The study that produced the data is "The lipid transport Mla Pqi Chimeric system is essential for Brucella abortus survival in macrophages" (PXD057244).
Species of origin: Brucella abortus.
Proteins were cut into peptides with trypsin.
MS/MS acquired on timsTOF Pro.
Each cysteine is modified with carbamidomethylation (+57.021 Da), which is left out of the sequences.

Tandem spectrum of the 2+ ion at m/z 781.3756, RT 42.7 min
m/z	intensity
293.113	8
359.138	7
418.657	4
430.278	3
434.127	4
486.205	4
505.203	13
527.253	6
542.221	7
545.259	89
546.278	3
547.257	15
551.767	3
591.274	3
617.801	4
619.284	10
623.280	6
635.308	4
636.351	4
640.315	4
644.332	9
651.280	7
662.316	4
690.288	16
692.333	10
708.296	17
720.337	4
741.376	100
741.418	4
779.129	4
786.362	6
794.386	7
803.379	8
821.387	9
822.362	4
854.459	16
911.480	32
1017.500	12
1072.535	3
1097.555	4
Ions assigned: 545.259 -> y5+; 644.332 -> y6+ +V; 741.376 -> y7+ +P; 854.459 -> y8+ +I; 911.480 -> y9+ +G; 1097.555 -> y10+ +W; 651.280 -> b5+; 708.296 -> b6+ +G; 821.387 -> b7+ +I; 1017.500 -> b9+ +PV; 527.253 -> y5-H2O+; 690.288 -> b6-H2O+; 803.379 -> b7-H2O+; 623.280 -> a5+
Peptide call: TTFDWGIPVPGDEK
Match probability: 90%
Modifications: none
Elemental formula: C72H104N16O23
Error: -6.0 ppm
Neutral mass: 1560.737 Da